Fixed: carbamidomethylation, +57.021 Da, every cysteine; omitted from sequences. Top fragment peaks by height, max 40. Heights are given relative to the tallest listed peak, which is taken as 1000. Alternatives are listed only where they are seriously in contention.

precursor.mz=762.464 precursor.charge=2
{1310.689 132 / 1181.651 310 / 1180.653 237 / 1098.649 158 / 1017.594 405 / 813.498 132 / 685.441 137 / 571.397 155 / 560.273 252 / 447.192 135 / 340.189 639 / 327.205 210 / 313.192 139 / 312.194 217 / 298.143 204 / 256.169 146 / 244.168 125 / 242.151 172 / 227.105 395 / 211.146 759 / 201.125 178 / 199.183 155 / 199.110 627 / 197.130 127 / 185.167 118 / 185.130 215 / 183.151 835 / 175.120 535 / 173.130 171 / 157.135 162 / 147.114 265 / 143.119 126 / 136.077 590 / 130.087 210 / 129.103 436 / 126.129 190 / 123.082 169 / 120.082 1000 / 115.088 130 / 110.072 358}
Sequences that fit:
- ALAAVAVAIAALAWGR: 90%
Chemical formula: C71H118N20O17
Intensity explained: 12%
Source protein: Steryl-sulfatase (Arsl, Q32KK0)
Measured neutral mass: 1522.913 Da
Order not shown by the fragments: A1-L2, A6-G15
Annotated peaks: y(1) at 175.120 | y(11) at 1098.649 | b(2) at 185.130 | b(3) at 256.169 | b(4) at 327.205 | a(2) at 157.135

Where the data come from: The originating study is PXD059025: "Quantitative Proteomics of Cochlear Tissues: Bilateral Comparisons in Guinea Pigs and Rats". Species listed for the study: Rattus norvegicus and Cavia porcellus. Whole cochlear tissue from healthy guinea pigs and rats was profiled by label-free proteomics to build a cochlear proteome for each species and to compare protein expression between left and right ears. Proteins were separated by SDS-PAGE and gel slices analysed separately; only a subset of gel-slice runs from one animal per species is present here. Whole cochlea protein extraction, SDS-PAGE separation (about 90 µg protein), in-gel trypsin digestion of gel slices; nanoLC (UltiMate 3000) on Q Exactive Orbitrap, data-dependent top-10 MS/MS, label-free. Conditions of this sample: run type: fraction series; material: cochlea (whole tissue); health: healthy; extract: SDS-PAGE in-gel trypsin digest; fraction: gel slice 4. The peptides come from proteins digested with trypsin. The spectra come from Q Exactive, and fragmentation was by HCD.